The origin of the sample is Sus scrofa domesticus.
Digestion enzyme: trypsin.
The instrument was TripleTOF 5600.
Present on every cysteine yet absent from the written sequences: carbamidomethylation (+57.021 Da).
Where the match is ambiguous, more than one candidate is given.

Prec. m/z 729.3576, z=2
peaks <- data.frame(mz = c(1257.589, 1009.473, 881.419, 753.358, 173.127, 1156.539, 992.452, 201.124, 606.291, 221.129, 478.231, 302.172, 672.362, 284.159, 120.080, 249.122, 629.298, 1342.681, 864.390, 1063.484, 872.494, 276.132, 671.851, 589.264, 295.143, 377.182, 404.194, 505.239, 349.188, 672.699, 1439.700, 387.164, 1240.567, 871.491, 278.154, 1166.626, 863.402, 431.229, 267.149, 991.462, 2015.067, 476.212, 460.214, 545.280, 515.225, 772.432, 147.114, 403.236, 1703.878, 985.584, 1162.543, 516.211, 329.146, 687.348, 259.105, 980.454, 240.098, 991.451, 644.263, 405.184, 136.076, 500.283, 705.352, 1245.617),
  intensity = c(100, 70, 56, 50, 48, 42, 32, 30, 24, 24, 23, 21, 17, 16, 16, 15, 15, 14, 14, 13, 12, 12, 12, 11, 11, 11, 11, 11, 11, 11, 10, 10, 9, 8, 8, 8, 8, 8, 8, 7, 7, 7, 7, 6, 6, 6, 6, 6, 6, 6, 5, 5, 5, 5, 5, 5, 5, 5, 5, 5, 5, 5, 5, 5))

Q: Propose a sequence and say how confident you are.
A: TVTFQQFQEAMK
Estimated probability: 99%

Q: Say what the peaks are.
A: 120.080 (immonium F), 147.114 (y1), 173.127 (a2), 201.124 (b2), 221.129 (TF-28 internal), 249.122 (TF internal), 276.132 (FQ internal), 278.154 (y2), 284.159 (b3-18), 302.172 (b3), 329.146 (QEA internal), 349.188 (y3), 377.182 (y6^2+), 404.194 (FQQ internal), 431.229 (b4-18), 460.214 (y4-18), 476.212 (FQEA internal), 478.231 (y4), 505.239 (y8^2+), 589.264 (y5-17), 606.291 (y5), 629.298 (y10^2+), 687.348 (b6-18), 705.352 (b6), 753.358 (y6), 863.402 (y7-18), 864.390 (y7-17), 881.419 (y7), 991.462 (y8-18), 992.452 (y8-17), 1009.473 (y8), 1156.539 (y9), 1162.543 (b10-18), 1240.567 (y10-17), 1257.589 (y10)

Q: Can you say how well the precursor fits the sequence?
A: By calculation the m/z is 729.3583, which means an error of -1.0 ppm.